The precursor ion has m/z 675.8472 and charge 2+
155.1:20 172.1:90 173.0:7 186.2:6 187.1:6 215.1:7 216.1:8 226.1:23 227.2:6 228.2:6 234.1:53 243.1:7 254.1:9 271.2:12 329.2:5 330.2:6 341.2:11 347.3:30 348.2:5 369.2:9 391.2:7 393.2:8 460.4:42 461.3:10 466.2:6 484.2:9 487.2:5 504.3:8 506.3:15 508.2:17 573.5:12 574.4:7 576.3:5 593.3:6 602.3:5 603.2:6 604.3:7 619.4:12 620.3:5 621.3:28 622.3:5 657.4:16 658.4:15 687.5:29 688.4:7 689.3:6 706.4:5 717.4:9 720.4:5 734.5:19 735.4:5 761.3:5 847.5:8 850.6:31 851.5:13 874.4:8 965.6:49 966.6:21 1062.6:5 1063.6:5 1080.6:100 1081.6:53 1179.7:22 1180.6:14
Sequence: GNVDDYNILISK, probability 99%
PTMs: none
Mass error: -2.1 ppm
Backbone bonds with an ion: 9 of 11
Neutral mass: 1349.680 Da
Residues whose order the peaks leave open: G1-N2, S11-K12
Explained peaks:
  155.1 b2-NH3
  172.1 b2
  216.1 y2-H2O
  234.1 y2
  243.1 a3
  254.1 b3-NH3
  271.2 b3
  329.2 y3-H2O
  330.2 y3-NH3
  347.3 y3
  369.2 b4-NH3
  460.4 y4
  461.3 y4+i
  484.2 b5-NH3
  573.5 y5
  687.5 y6
  688.4 y6+i
  761.3 b7-NH3
  850.6 y7
  851.5 y7+i
  874.4 b8-NH3
  965.6 y8
  966.6 y8+i
  1062.6 y9-H2O
  1063.6 y9-NH3
  1080.6 y9
  1081.6 y9+i
  1179.7 y10
  1180.6 y10+i

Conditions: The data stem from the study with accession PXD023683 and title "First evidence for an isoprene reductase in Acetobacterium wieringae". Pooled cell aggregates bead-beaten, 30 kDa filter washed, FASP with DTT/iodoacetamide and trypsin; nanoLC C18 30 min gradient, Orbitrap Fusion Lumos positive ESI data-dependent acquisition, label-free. The sample: organism: enrichment culture (Acetobacterium wieringae and Comamonas sp.); material: cells; medium: H2/bicarbonate minimal medium; treatment: no isoprene; time: 10 days. Protease used: trypsin. Instrument used: Orbitrap Fusion Lumos. Fragmentation used: HCD. Fragment tolerance: 0.5 m/z.